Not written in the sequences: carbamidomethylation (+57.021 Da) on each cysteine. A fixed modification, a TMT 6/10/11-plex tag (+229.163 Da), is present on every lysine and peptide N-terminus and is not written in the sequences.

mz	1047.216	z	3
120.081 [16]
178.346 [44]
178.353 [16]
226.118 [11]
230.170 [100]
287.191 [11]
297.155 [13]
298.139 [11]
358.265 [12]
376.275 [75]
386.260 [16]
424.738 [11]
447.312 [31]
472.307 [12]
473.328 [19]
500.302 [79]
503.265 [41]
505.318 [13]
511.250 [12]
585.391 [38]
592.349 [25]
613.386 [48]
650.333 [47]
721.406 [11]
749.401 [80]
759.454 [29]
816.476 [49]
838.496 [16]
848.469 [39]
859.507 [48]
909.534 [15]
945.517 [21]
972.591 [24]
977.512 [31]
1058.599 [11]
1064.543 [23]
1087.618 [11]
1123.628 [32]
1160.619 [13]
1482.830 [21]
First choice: SADFVVESIGSEVGSLGFAIEGPSQAK
P(correct): 90%
Elemental formula: C134[13C]8H225N31[15N]2O46
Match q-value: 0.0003
Source protein: Filamin-B (FLNB, O75369)
Protein's organism: Homo sapiens
Observed mass: 3138.626 Da
Order taken from the database: S1-D3, I9-A19, P23-Q25
Interpreted peaks:
376.275: y1
447.312: y2
759.454: y5
816.476: y6
945.517: y7
1058.599: y8
503.265: b3
650.333: b4
749.401: b5
848.469: b6
977.512: b7
1064.543: b8
358.265: y1-H2O
721.406: a5
120.081: imm. F
230.170: intact tag

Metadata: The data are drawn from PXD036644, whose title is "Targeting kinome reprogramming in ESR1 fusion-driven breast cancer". Species in the dataset: Homo sapiens and Mus musculus. Sample conditions: material: patient-derived xenograft tumor; clinical group: ER-positive breast cancer; fraction: 05. Digestion: trypsin. Recorded with HCD fragmentation (instrument: LTQ Orbitrap).